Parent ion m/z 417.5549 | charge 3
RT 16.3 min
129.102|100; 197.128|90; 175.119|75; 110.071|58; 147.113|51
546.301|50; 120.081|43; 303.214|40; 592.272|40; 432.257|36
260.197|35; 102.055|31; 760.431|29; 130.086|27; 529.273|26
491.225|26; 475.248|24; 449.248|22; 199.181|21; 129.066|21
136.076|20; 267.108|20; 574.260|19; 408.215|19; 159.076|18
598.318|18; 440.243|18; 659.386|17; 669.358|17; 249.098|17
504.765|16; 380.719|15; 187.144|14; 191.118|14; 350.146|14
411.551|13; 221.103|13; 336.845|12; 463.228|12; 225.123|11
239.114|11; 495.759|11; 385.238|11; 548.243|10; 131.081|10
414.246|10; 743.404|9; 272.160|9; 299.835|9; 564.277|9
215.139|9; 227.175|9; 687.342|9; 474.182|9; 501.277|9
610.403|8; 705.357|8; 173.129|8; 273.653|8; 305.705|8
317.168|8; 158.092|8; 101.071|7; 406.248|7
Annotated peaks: 175.119 is y1, 303.214 is y2, 432.257 is y3, 546.301 is y4, 273.653 is y4 2+, 659.386 is y5, 760.431 is y6, 380.719 is y6 2+, 449.248 is y7 2+, 299.835 is y7 3+, 225.123 is b2, 491.225 is b4, 592.272 is b5, 705.357 is b6, 158.092 is y1-NH3, 414.246 is y3-H2O, 529.273 is y4-NH3, 743.404 is y6-NH3, 440.243 is y7-H2O 2+, 504.765 is y8-H2O 2+, 574.260 is b5-H2O, 687.342 is b6-H2O, 197.128 is a2, 463.228 is a4, 564.277 is a5, 411.551 is prec-H2O 3+, 187.144 is internal-TL-CO, 215.139 is internal-TL, 221.103 is internal-HT-H2O, 239.114 is internal-HT, 249.098 is internal-EH-H2O, 267.108 is internal-EH, 101.071 is Q immonium, 102.055 is E immonium, 110.071 is H immonium
Proposed sequence: (pyro)-QIEHTLNEKR - confident, 99%
Modified residues: cyclisation to pyroglutamate on the N-terminus; Cleavages seen: 8 of 9; Precursor neutral mass: 1249.643 Da

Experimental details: The analysed material came from Homo sapiens. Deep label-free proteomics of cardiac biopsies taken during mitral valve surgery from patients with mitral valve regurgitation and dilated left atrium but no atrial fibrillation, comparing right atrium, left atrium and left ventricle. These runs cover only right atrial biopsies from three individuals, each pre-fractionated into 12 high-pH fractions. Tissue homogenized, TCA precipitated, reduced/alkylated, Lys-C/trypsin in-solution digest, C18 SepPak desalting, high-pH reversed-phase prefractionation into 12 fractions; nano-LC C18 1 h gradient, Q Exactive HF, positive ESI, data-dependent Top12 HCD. Sample details: material: right atrium biopsy; clinical group: mitral valve regurgitation; fraction: 10. The digest was prepared with trypsin. Which fragmentation method? HCD.